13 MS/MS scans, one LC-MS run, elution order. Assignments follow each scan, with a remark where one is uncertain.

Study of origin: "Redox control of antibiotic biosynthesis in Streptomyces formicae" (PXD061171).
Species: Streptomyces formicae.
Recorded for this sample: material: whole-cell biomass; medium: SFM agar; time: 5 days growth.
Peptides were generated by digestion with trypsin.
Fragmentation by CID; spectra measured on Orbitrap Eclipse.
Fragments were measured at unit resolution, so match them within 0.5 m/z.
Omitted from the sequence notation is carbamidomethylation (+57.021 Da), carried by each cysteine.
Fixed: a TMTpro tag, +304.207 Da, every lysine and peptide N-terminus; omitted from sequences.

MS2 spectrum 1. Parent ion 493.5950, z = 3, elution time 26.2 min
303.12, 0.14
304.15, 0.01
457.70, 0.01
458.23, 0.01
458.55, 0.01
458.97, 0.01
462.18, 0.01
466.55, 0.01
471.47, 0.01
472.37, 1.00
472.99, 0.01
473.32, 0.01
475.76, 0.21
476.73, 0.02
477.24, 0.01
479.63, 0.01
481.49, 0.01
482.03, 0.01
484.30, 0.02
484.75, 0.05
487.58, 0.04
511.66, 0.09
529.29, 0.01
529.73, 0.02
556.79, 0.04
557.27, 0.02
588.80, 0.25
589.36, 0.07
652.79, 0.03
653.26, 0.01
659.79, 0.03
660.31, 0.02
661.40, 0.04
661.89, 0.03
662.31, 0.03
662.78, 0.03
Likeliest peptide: RAPSM[Oxidation]SPEQR
Confidence in the match: 85%
Chemical formula: C54[13C]7H104N18[15N]2O20S | Error: -0.0 ppm | Order taken from the database: R1-S6, P7-E8
Marked peaks: 303.12 (y2), 475.76 (b6++), 588.80 (b8++), 652.79 (b9++)

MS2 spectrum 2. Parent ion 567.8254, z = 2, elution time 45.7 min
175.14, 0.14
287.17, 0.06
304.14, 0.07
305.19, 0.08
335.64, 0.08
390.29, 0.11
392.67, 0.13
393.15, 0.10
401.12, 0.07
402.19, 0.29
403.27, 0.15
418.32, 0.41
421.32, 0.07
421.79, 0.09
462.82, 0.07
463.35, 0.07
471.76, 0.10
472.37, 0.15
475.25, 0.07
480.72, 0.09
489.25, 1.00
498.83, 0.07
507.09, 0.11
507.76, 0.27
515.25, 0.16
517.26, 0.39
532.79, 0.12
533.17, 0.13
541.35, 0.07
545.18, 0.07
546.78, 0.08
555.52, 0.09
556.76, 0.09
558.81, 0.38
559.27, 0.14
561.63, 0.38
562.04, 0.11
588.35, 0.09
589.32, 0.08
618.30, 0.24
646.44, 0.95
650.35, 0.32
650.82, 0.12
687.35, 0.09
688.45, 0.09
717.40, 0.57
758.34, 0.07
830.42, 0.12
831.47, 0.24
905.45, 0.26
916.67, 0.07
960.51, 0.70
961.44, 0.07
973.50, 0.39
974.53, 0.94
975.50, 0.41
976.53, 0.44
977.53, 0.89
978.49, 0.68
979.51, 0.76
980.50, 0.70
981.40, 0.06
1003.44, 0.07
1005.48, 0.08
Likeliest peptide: LVEANER
Confidence in the match: 99%
Chemical formula: C42[13C]7H84N12[15N]2O16 | Error: -0.2 ppm | Order taken from the database: A4-N5
Marked peaks: 175.14 (y1), 287.17 (y2-NH3), 304.14 (y2), 390.29 (a1), 401.12 (y3-NH3), 418.32 (b1), 489.25 (y4), 517.26 (b2), 558.81 (prec-H2O++), 618.30 (y5), 646.44 (b3), 717.40 (y6), 831.47 (b5), 960.51 (b6), 961.44 (b6 M+1)

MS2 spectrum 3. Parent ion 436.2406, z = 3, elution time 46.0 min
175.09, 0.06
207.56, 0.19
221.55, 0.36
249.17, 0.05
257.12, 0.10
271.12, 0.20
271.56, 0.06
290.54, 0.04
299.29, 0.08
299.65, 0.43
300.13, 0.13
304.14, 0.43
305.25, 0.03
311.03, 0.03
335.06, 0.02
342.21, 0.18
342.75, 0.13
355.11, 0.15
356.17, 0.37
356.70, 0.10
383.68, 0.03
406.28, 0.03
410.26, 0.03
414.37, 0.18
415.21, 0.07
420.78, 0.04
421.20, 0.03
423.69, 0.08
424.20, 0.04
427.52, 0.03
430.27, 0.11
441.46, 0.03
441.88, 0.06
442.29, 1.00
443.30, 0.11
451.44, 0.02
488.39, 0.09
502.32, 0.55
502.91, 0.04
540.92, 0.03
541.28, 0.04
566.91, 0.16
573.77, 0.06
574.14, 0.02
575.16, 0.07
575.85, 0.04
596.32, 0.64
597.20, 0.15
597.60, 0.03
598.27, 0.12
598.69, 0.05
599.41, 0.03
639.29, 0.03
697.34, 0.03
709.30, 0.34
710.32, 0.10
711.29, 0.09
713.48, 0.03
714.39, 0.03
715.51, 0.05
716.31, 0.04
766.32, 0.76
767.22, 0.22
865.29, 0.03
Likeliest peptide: HVGLYEER
Confidence in the match: 99%
Chemical formula: C52[13C]7H92N14[15N]2O17 | Error: -0.2 ppm | Order taken from the database: Y5-E6
Marked peaks: 175.09 (y1), 221.55 (b1++), 271.12 (b2++), 299.65 (b3++), 304.14 (y2), 355.11 (y5++), 356.17 (b4++), 383.68 (y6++), 430.27 (prec-H2O+++), 442.29 (b1), 443.30 (b1 M+1), 502.32 (b6++), 541.28 (b2), 566.91 (b7++), 596.32 (y4), 597.20 (y4 M+1), 709.30 (y5), 710.32 (y5 M+1), 766.32 (y6), 767.22 (y6 M+1)

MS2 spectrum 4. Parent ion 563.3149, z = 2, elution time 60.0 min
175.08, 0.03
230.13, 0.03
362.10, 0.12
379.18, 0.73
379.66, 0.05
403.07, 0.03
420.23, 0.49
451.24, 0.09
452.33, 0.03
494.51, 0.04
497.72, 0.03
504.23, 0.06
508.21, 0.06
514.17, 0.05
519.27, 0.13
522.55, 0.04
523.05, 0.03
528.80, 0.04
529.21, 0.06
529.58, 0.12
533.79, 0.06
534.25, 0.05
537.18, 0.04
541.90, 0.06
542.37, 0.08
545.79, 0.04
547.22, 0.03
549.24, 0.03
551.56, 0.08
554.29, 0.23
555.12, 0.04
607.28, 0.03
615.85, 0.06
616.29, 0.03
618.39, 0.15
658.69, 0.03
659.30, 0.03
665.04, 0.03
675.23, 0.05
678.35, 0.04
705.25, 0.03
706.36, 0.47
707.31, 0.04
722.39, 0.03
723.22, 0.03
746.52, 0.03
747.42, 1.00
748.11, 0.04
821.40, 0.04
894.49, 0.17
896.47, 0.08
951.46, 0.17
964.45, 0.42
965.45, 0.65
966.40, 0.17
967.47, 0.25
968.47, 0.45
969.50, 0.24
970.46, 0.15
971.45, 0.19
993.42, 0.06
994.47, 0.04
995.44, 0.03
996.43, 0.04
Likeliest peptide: DVVEFGR
Confidence in the match: 99%
Chemical formula: C44[13C]7H81N11[15N]2O15 | Error: +0.2 ppm | Order taken from the database: none
Marked peaks: 175.08 (y1), 362.10 (y3-NH3), 379.18 (y3), 420.23 (b1), 508.21 (y4), 519.27 (b2), 554.29 (prec-H2O++), 607.28 (y5), 618.39 (b3), 706.36 (y6), 707.31 (y6 M+1), 747.42 (b4), 894.49 (b5), 951.46 (b6)

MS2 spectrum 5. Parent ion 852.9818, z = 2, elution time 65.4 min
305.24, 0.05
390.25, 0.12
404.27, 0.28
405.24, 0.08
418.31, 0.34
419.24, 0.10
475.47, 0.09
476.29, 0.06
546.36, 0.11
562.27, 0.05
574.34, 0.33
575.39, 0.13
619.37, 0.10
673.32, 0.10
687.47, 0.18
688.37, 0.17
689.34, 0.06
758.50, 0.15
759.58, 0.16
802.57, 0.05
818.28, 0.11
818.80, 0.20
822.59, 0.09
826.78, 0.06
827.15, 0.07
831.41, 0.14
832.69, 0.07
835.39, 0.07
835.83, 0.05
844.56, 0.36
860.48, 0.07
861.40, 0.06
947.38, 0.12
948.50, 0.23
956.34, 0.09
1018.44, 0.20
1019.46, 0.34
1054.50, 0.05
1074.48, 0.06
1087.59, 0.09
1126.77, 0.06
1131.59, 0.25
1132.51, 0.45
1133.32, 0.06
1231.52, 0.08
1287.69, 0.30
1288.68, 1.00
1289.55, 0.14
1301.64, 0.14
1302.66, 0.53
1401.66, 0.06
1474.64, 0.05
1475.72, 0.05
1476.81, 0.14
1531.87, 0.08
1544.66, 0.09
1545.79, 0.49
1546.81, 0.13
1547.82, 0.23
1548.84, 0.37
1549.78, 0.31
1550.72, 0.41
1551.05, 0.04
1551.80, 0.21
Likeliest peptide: IGVIASGGNIDTQR
Confidence in the match: 99%
Chemical formula: C66[13C]7H126N20[15N]2O24 | Error: -0.0 ppm | Order taken from the database: G7-D11, T12-R14
Marked peaks: 390.25 (a1), 404.27 (y3), 405.24 (y3 M+1), 418.31 (b1), 419.24 (b1 M+1), 475.47 (b2), 546.36 (a3), 574.34 (b3), 575.39 (b3 M+1), 687.47 (b4), 758.50 (b5), 860.48 (y8), 947.38 (y9), 1018.44 (y10), 1131.59 (y11), 1287.69 (y13), 1301.64 (b11)

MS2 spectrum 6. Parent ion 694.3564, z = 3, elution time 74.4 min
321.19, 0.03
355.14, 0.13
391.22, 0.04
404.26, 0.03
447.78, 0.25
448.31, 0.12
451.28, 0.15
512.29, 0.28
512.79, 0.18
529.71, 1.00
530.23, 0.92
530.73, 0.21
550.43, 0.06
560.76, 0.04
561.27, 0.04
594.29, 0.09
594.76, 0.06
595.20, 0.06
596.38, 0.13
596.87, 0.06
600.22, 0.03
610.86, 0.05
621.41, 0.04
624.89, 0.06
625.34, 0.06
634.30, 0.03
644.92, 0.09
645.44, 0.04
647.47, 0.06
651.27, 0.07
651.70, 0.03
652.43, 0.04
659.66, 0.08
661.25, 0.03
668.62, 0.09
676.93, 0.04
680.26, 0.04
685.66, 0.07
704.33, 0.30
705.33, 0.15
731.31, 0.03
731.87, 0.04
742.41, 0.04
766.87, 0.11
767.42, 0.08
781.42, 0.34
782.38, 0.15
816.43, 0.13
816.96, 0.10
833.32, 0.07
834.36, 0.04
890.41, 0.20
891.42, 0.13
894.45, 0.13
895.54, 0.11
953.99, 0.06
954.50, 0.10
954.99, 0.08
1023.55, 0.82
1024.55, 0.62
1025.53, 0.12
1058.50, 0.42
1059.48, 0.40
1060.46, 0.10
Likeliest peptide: VTFEIEPAGEPEM[Oxidation]GVR
Confidence in the match: 99%
Chemical formula: C85[13C]7H146N20[15N]2O30S | Error: +0.1 ppm | Order taken from the database: T2-E4, P7-A8, P11-V15
Marked peaks: 404.26 (b1), 447.78 (b5++), 512.29 (b6++), 529.71 (y10++), 594.29 (y11++), 596.38 (b8++), 624.89 (b9++), 634.30 (b3-H2O), 704.33 (y6), 705.33 (y6 M+1), 781.42 (b4), 782.38 (b4 M+1), 816.43 (y7-NH3), 833.32 (y7), 834.36 (y7 M+1), 890.41 (y8), 891.42 (y8 M+1), 894.45 (b5), 953.99 (b15++), 1023.55 (b6), 1024.55 (b6 M+1), 1058.50 (y10)

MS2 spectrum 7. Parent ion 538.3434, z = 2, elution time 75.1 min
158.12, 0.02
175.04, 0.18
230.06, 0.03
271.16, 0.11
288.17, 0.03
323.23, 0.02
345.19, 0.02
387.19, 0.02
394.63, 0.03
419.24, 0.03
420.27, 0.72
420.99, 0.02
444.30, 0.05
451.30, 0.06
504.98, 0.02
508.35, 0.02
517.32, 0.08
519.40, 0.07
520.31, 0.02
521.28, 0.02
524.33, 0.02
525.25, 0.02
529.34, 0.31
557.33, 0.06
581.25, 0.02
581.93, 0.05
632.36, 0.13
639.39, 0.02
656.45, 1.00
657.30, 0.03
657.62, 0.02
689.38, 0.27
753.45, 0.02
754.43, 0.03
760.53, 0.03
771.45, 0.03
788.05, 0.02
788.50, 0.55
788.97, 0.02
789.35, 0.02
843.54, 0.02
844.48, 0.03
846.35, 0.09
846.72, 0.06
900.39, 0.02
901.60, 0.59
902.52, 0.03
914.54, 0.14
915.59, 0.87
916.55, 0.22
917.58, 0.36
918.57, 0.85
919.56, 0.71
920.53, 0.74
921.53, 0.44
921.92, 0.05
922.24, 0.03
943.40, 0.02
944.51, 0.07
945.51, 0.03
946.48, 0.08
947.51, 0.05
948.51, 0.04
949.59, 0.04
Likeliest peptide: DVLGVLR
Confidence in the match: 50%
Also possible: DVIGVIR 50%
Marked peaks under the best match: 158.12 (y1-NH3), 175.04 (y1), 271.16 (y2-NH3), 288.17 (y2), 387.19 (y3), 420.27 (b1), 444.30 (y4), 519.40 (b2), 520.31 (b2 M+1), 529.34 (prec-H2O++), 557.33 (y5), 632.36 (b3), 639.39 (y6-NH3), 656.45 (y6), 657.30 (y6 M+1), 689.38 (b4), 760.53 (a5), 788.50 (b5), 901.60 (b6), 902.52 (b6 M+1)

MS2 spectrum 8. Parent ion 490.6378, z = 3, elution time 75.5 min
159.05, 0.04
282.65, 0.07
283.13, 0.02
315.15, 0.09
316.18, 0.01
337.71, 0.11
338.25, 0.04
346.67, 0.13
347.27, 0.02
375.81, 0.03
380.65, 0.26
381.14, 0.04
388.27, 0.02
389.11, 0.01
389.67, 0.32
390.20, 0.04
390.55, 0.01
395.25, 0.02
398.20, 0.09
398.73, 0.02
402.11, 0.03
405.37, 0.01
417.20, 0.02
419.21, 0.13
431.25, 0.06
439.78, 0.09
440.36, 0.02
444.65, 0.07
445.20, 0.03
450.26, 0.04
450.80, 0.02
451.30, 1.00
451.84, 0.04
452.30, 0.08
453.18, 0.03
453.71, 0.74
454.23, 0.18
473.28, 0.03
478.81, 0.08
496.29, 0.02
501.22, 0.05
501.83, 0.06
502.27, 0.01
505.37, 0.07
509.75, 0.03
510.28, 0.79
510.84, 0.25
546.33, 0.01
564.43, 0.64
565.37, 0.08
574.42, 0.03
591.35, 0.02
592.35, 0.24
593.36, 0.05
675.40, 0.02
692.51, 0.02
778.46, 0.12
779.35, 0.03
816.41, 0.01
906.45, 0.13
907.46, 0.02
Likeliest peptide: SLSWQLK
Confidence in the match: 99%
Chemical formula: C56[13C]14H114N12[15N]4O17 | Error: +1.1 ppm | Order taken from the database: S1-L2
Marked peaks: 159.05 (imm. W), 346.67 (y3++), 380.65 (b4-H2O++), 389.67 (b4++), 439.78 (y4++), 451.30 (y1), 453.71 (b5++), 505.37 (b2), 510.28 (b6++), 564.43 (y2), 565.37 (y2 M+1), 574.42 (b3-H2O), 592.35 (b3), 593.36 (b3 M+1), 675.40 (y3-NH3), 692.51 (y3), 778.46 (b4), 779.35 (b4 M+1), 906.45 (b5), 907.46 (b5 M+1)

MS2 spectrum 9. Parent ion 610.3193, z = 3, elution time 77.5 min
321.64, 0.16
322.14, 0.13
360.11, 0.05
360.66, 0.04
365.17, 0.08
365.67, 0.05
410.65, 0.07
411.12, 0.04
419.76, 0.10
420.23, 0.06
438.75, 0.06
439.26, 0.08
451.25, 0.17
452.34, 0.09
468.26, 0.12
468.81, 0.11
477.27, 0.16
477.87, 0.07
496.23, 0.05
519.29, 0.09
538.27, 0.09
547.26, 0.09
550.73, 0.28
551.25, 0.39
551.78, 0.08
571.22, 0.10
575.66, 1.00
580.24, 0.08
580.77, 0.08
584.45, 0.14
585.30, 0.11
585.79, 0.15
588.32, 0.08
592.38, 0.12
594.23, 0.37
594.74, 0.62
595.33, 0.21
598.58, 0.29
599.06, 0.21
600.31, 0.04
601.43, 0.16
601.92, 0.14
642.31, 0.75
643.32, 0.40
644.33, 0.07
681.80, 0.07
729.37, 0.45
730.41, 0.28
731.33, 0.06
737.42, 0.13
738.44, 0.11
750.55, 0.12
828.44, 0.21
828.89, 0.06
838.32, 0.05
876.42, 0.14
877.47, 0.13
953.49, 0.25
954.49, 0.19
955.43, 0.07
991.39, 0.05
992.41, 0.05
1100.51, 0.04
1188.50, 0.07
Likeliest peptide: TLSMTDFSPEQIR
Confidence in the match: 99%
Chemical formula: C73[13C]7H130N18[15N]2O26S | Error: -0.0 ppm | Order taken from the database: T1-L2, S3-M4, P9-R13
Marked peaks: 321.64 (y5++), 365.17 (y6++), 438.75 (y7++), 468.26 (b6-H2O++), 477.27 (b6++), 496.23 (y8++), 519.29 (b2), 547.26 (y9++), 551.25 (b7++), 588.32 (b3-H2O), 594.74 (b8++), 642.31 (y5), 643.32 (y5 M+1), 729.37 (y6), 737.42 (b4), 838.32 (b5), 876.42 (y7), 953.49 (b6), 954.49 (b6 M+1), 991.39 (y8), 1100.51 (b7)

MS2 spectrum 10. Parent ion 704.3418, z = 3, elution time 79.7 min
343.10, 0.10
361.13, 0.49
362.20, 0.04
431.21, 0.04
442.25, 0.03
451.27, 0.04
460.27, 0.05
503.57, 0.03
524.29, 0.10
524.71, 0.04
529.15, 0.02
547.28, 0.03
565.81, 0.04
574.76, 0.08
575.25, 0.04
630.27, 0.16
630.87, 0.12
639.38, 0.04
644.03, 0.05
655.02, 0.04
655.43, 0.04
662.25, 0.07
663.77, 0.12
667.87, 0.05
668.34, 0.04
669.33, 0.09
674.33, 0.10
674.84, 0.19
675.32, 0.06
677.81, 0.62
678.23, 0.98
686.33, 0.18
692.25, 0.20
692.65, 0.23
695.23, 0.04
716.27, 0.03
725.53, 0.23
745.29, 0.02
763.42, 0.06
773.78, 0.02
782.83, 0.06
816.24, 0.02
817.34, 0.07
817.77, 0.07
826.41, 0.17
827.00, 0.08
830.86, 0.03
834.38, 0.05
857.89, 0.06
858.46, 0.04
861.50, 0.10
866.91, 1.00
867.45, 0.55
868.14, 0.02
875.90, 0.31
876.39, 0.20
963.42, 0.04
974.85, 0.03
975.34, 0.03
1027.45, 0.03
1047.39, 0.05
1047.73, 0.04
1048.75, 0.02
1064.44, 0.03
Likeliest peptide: AEQDLWTEATDSVPTGS
Confidence in the match: 90%
Chemical formula: C84[13C]7H140N20[15N]2O35 | Error: +0.4 ppm | Order taken from the database: A1-L5, P14-S17
Marked peaks: 343.10 (y4-H2O), 361.13 (y4), 362.20 (y4 M+1), 442.25 (y5-H2O), 460.27 (y5), 547.28 (y6), 630.27 (b8-H2O++), 662.25 (y7), 674.84 (b9++), 725.53 (b10++), 763.42 (y8), 826.41 (b12++), 834.38 (y9), 861.50 (b5), 866.91 (b13-H2O++), 875.90 (b13++), 963.42 (y10), 1064.44 (y11)

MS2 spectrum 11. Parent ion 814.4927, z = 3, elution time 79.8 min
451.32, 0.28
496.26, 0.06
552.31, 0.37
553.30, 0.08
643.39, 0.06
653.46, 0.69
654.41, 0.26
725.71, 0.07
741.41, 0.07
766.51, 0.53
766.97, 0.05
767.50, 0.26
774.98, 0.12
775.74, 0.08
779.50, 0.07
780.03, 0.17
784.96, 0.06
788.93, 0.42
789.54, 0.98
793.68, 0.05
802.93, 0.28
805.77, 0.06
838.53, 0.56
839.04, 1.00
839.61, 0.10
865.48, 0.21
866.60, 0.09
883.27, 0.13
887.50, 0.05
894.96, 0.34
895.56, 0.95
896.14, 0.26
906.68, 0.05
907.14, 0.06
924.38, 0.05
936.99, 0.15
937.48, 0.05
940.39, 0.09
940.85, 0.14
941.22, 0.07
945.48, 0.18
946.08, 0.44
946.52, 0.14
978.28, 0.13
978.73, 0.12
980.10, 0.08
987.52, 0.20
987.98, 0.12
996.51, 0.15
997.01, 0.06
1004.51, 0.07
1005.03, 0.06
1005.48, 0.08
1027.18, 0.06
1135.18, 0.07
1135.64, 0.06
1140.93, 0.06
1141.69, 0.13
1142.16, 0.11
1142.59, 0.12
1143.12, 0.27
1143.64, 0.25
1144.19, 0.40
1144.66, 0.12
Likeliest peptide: EIRPVTIATYQVLTTK
Confidence in the match: 90%
Chemical formula: C99[13C]14H191N23[15N]4O31 | Error: +0.5 ppm | Order taken from the database: E1-T9, Y10-Q11
Marked peaks: 451.32 (y1), 552.31 (y2), 553.30 (y2 M+1), 643.39 (b9++), 653.46 (y3), 654.41 (y3 M+1), 766.51 (y4), 780.03 (b11-H2O++), 788.93 (b11++), 838.53 (b12++), 865.48 (y5), 866.60 (y5 M+1), 894.96 (b13++), 945.48 (b14++)

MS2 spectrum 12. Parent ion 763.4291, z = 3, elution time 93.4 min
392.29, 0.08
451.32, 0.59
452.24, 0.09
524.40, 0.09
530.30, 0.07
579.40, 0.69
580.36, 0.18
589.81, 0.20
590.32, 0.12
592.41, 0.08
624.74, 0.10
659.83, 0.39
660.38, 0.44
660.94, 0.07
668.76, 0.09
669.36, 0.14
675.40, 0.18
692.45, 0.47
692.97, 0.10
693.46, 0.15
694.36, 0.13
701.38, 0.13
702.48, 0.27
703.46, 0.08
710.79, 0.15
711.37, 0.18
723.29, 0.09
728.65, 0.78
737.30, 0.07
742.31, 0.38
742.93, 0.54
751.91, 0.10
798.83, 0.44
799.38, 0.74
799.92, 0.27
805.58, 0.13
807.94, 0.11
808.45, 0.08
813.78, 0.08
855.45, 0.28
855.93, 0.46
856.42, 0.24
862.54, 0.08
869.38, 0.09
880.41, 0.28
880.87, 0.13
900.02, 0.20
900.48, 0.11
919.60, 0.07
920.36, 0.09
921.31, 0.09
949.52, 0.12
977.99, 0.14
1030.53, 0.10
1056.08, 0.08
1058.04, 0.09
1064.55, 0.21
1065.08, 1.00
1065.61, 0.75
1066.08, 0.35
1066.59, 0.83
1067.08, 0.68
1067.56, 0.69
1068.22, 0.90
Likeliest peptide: QFNPQQMSAFILQK
Confidence in the match: 90%
Chemical formula: C92[13C]14H168N22[15N]4O27S | Error: +0.5 ppm | Order taken from the database: Q1-M7, S8-A9
Marked peaks: 451.32 (y1), 452.24 (y1 M+1), 579.40 (y2), 589.81 (b7++), 659.83 (b9-H2O++), 668.76 (b9++), 675.40 (y3-NH3), 692.45 (y3), 742.31 (b10++), 799.38 (b11++), 805.58 (y4), 855.93 (b12++), 1030.53 (b6-NH3)

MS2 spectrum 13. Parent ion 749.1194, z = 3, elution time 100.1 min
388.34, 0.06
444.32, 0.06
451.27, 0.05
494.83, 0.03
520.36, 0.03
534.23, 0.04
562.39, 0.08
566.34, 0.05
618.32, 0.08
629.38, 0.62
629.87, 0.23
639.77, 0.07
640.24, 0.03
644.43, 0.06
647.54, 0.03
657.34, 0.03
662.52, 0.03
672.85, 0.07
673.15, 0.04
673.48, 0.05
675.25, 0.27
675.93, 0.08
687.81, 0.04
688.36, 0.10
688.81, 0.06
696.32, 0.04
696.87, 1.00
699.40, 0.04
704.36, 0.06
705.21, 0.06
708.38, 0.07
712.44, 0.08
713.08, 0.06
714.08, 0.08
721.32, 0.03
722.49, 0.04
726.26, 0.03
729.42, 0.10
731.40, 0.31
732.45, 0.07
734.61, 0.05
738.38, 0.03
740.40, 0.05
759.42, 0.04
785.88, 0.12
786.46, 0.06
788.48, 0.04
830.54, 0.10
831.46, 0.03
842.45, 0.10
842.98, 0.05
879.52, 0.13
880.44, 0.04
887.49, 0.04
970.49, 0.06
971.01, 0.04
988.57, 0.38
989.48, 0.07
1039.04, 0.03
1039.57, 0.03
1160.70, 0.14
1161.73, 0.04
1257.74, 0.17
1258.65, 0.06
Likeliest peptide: EALLVGTPPALPMLLIHR
Confidence in the match: 90%
Chemical formula: C98[13C]7H178N24[15N]2O25S | Error: +0.5 ppm | Order taken from the database: E1-L4, P9-L11, P12-R18
Marked peaks: 520.36 (y4-H2O), 618.32 (b3 or b10-H2O++), 629.38 (y11++), 708.38 (y13++), 731.40 (b4), 830.54 (b5), 831.46 (b5 M+1), 879.52 (y7), 880.44 (y7 M+1), 887.49 (b6), 988.57 (b7), 989.48 (b7 M+1), 1160.70 (y10), 1161.73 (y10 M+1), 1257.74 (y11), 1258.65 (y11 M+1)